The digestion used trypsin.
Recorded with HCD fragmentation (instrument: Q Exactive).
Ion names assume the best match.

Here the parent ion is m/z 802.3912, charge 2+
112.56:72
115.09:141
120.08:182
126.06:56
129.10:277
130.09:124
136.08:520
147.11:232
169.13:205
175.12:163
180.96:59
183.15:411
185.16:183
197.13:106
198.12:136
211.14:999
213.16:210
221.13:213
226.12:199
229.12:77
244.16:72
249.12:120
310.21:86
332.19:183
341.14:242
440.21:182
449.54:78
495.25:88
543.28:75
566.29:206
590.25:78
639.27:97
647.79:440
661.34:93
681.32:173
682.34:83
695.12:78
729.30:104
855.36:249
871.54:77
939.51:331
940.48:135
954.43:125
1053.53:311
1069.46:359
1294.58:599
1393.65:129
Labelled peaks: y1-18 129.10 | y1-17 130.09 | imm. Y 136.08 | y1 147.11 | int PV-28 169.13 | a2 183.15 | int PV 197.13 | int PQ-28 198.12 | b2 211.14 | int PQ 226.12 | b3 310.21 | y4 332.19 | int PQD 341.14 | int VPQD 440.21 | y5 495.25 | y6 566.29 | y12-17^2 639.27 | y12^2 647.79 | y7 681.32 | y8 855.36 | y9 954.43 | y10 1069.46 | y12 1294.58 | y13 1393.65
Sequences that fit:
1. LPVPQDVC[Propionamide]DAYGGAK [0.90]
Modified residues: propionamide on C8 | Calculated monoisotopic mass: 1602.7712 Da | Precursor mass error: -2.1 ppm | Share of listed intensity explained: 68% | Cleavages seen: 10 of 14 | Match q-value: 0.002 | Residues whose order the peaks leave open: L1-P2, P4-Q5, G12-A14